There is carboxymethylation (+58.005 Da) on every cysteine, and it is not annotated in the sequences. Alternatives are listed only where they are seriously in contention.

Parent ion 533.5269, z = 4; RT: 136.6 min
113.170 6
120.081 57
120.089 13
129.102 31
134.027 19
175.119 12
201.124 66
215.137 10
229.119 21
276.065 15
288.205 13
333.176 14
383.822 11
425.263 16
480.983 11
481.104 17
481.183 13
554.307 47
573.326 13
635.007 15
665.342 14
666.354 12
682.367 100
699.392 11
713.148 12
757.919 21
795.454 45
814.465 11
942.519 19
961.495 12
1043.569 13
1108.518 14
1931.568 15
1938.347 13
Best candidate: VEGGCITKLETFIQEHLR 0.99
Formula: C93H151N25O30S | Error: +0.3 ppm | Explained intensity: 66% | Bond coverage: 11 of 17 | Protein: CD151 antigen (CD151, P48509) | Taxon: Homo sapiens | Observed mass: 2130.078 Da | Residues whose order the peaks leave open: V1-E2, G3-C5, T7-E10
Peak identities: y1 at 175.119; y2 at 288.205; y3 at 425.263; y4 at 554.307; y5 at 682.367; y6 at 795.454; y7 at 942.519; y8 at 1043.569; y12²⁺ at 757.919; y13²⁺ at 814.465; b2 at 229.119; y5-NH3 at 665.342; y5-NH3²⁺ at 333.176; a2 at 201.124; GGC internal at 276.065; Imm-F at 120.081

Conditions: This one is from Homo sapiens. The sample: material: immortalized podocytes, streptavidin pulldown. Peptides were generated by digestion with trypsin. Instrument | Orbitrap Fusion.